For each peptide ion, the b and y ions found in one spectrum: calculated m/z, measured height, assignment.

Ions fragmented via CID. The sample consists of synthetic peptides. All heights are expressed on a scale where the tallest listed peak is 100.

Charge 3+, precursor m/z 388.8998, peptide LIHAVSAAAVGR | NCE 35
(166.108 6) [y_3²⁺]  (175.119 2) [y_1]  (201.627 20) [y_4²⁺]  (232.140 74) [y_2]  (237.145 25) [y_5²⁺]  (267.674 3) [b_5²⁺]
(272.664 8) [y_6²⁺]  (311.190 5) [b_6²⁺]  (316.180 9) [y_7²⁺]  (331.209 100) [y_3]  (346.708 14) [b_7²⁺]  (364.234 3) [b_3]
(365.714 2) [y_8²⁺]  (382.227 2) [b_8²⁺]  (402.246 92) [y_4]  (417.745 46) [b_9²⁺]  (467.279 45) [b_10²⁺]  (469.762 5) [y_10²⁺]
(473.283 31) [y_5]  (495.790 2) [b_11²⁺]  (526.304 3) [y_11²⁺]  (534.340 9) [b_5]  (544.320 6) [y_6]  (621.372 8) [b_6]
(631.352 3) [y_7]  (692.409 17) [b_7]  (763.446 23) [b_8]  (834.483 18) [b_9]

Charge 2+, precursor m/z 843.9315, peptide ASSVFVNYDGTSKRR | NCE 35
(345.177 2) [b_4]  (410.225 3) [y_7²⁺]  (459.315 2) [y_3]  (492.245 3) [b_5]  (546.347 3) [y_4]  (548.778 14) [y_9²⁺]
(591.314 5) [b_6]  (598.313 3) [y_10²⁺]  (647.395 2) [y_5]  (671.847 4) [y_11²⁺]  (704.416 100) [y_6]  (705.357 20) [b_7]
(721.381 18) [y_12²⁺]  (756.876 2) [b_14²⁺]  (764.897 3) [y_13²⁺]  (808.413 6) [y_14²⁺]  (819.443 5) [y_7]  (868.420 3) [b_8]
(983.447 18) [b_9]  (1096.549 2) [y_9]  (1512.744 12) [b_14]

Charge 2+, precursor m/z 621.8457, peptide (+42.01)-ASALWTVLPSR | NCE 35
(272.124 6) [b_3]  (359.204 100) [y_3]  (385.208 14) [b_4]  (472.288 70) [y_4]  (486.287 2) [y_8²⁺]  (565.322 3) [y_10²⁺]
(571.356 27) [y_5]  (672.404 30) [y_6]  (771.404 37) [b_7]  (858.483 19) [y_7]  (884.488 97) [b_8]  (971.567 2) [y_8]

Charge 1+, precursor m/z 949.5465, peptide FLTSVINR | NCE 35
(289.162 28) [y_2]  (362.207 36) [b_3]  (402.246 83) [y_3]  (449.239 31) [b_4]  (501.314 72) [y_4]  (548.308 89) [b_5]
(588.346 100) [y_5]  (661.392 53) [b_6]  (689.394 94) [y_6]  (775.435 33) [b_7]  (802.478 50) [y_7]

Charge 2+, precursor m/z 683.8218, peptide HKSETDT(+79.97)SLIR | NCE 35
(266.161 53) [b_2]  (288.203 7) [y_2]  (292.145 2) [b_5²⁺]  (335.170 7) [y_5²⁺]  (353.193 5) [b_3]  (392.684 3) [y_6²⁺]
(401.287 11) [y_3]  (440.166 24) [b_7²⁺]  (443.208 1) [y_7²⁺]  (482.236 16) [b_4]  (483.682 5) [b_8²⁺]  (488.319 64) [y_4]
(507.729 3) [y_8²⁺]  (540.224 7) [b_9²⁺]  (551.245 6) [y_9²⁺]  (583.283 17) [b_5]  (596.766 2) [b_10²⁺]  (615.292 52) [y_10²⁺]
(669.333 39) [y_5]  (698.310 32) [b_6]  (784.360 8) [y_6]  (879.324 4) [b_7]  (885.408 17) [y_7]  (966.356 2) [b_8]
(1014.450 10) [y_8]  (1079.441 4) [b_9]  (1101.482 100) [y_9]  (1192.525 11) [b_10]  (1229.577 5) [y_10]

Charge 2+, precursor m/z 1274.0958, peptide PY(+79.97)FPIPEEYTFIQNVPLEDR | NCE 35
(419.188 2) [y_3]  (488.158 17) [b_3]  (585.211 2) [b_4]  (615.828 1) [y_10²⁺]  (629.325 41) [y_5]  (698.295 46) [b_5]
(728.394 6) [y_6]  (795.348 1) [b_6]  (812.404 1) [y_13²⁺]  (842.437 9) [y_7]  (924.390 3) [b_7]  (925.452 3) [y_15²⁺]
(970.495 21) [y_8]  (1030.520 1) [y_17²⁺]  (1053.433 4) [b_8]  (1083.579 15) [y_9]  (1104.055 12) [y_18²⁺]  (1216.496 11) [b_9]
(1225.569 5) [y_19²⁺]  (1230.648 12) [y_10]  (1317.544 3) [b_10]  (1331.695 10) [y_11]  (1464.612 4) [b_11]  (1494.759 11) [y_12]
(1577.696 14) [b_12]  (1623.801 7) [y_13]  (1705.755 5) [b_13]  (1752.844 1) [y_14]  (1819.798 3) [b_14]  (1849.897 100) [y_15]
(1918.866 27) [b_15]

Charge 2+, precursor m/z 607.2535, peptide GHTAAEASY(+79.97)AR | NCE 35
(175.119 1) [y_1]  (195.088 43) [b_2]  (246.156 6) [y_2]  (296.135 23) [b_3]  (324.131 1) [y_5²⁺]  (367.172 11) [b_4]
(388.652 2) [y_6²⁺]  (424.171 2) [y_7²⁺]  (438.210 28) [b_5]  (484.679 2) [b_9²⁺]  (489.186 22) [y_3]  (510.213 16) [y_9²⁺]
(520.198 14) [b_10²⁺]  (567.252 73) [b_6]  (576.218 76) [y_4]  (578.743 18) [y_10²⁺]  (638.289 19) [b_7]  (647.255 72) [y_5]
(725.321 8) [b_8]  (776.297 42) [y_6]  (847.335 58) [y_7]  (918.372 100) [y_8]  (968.351 2) [b_9]  (1019.419 77) [y_9]
(1039.388 2) [b_10]

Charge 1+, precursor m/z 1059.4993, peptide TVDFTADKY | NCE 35
(310.176 7) [y_2]  (316.150 7) [b_3]  (425.203 10) [y_3]  (463.219 8) [b_4]  (496.240 16) [y_4]  (564.266 15) [b_5]
(597.288 24) [y_5]  (635.304 17) [b_6]  (744.356 100) [y_6]  (750.330 74) [b_7]  (859.383 69) [y_7]  (878.425 55) [b_8]
(958.452 2) [y_8]

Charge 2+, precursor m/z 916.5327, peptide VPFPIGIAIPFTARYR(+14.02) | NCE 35
(344.197 3) [b_3]  (441.250 5) [b_4]  (508.299 4) [y_3]  (519.298 4) [y_8²⁺]  (554.334 18) [b_5]  (554.817 2) [y_9²⁺]
(579.336 4) [y_4]  (611.355 7) [b_6]  (639.870 16) [y_11²⁺]  (680.384 5) [y_5]  (696.411 25) [y_12²⁺]  (724.439 11) [b_7]
(740.937 4) [b_14²⁺]  (744.938 100) [y_13²⁺]  (795.476 17) [b_8]  (818.472 97) [y_14²⁺]  (822.469 20) [b_15²⁺]  (827.452 6) [y_6]
(866.998 64) [y_15²⁺]  (908.560 29) [b_9]  (924.505 36) [y_7]  (1005.613 2) [b_10]  (1037.589 38) [y_8]  (1108.626 46) [y_9]
(1221.710 10) [y_10]  (1253.729 3) [b_12]  (1278.732 15) [y_11]  (1324.766 4) [b_13]  (1391.816 4) [y_12]  (1480.867 6) [b_14]
(1488.869 20) [y_13]  (1635.937 8) [y_14]  (1643.931 17) [b_15]

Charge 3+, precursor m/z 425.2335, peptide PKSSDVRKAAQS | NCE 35
(226.155 2) [b_2]  (380.227 100) [y_7²⁺]  (515.246 29) [b_5]  (524.773 8) [y_10²⁺]  (588.820 2) [y_11²⁺]

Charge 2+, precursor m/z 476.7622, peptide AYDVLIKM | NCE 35
(150.058 23) [y_1]  (235.108 17) [b_2]  (278.153 42) [y_2]  (350.135 15) [b_3]  (391.237 20) [y_3]  (402.237 25) [b_7²⁺]
(441.244 3) [y_7²⁺]  (449.203 19) [b_4]  (504.321 26) [y_4]  (562.287 27) [b_5]  (603.390 13) [y_5]  (675.371 100) [b_6]
(718.417 54) [y_6]  (803.466 54) [b_7]

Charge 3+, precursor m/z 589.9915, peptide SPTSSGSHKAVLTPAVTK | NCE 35
(185.092 6) [b_2]  (248.160 2) [y_2]  (258.163 4) [y_5²⁺]  (286.140 4) [b_3]  (347.229 2) [y_3]  (373.172 6) [b_4]
(418.266 6) [y_4]  (435.209 27) [b_9²⁺]  (460.204 6) [b_5]  (470.728 49) [b_10²⁺]  (514.329 20) [y_10²⁺]  (515.319 27) [y_5]
(517.225 45) [b_6]  (520.262 78) [b_11²⁺]  (576.804 39) [b_12²⁺]  (582.859 8) [y_11²⁺]  (604.257 2) [b_7]  (616.366 33) [y_6]
(626.375 6) [y_12²⁺]  (627.328 22) [b_13²⁺]  (654.885 33) [y_13²⁺]  (698.401 53) [y_14²⁺]  (711.373 6) [b_15²⁺]  (729.451 65) [y_7]
(741.316 6) [b_8]  (741.917 84) [y_15²⁺]  (760.907 8) [b_16²⁺]  (792.441 100) [y_16²⁺]  (811.431 10) [b_17²⁺]  (828.519 35) [y_8]
(840.968 4) [y_17²⁺]  (869.411 4) [b_9]  (899.556 37) [y_9]  (1027.651 2) [y_10]

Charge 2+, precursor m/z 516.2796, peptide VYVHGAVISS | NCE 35
(193.082 23) [y_2]  (263.139 3) [b_2]  (306.166 9) [y_3]  (314.166 2) [b_6²⁺]  (362.207 1) [b_3]  (385.214 3) [y_8²⁺]
(405.234 6) [y_4]  (420.242 10) [b_8²⁺]  (463.758 51) [b_9²⁺]  (466.745 8) [y_9²⁺]  (533.293 1) [y_6]  (627.325 9) [b_6]
(670.352 4) [y_7]  (726.393 33) [b_7]  (769.420 10) [y_8]  (839.477 100) [b_8]  (926.509 11) [b_9]  (932.484 2) [y_9]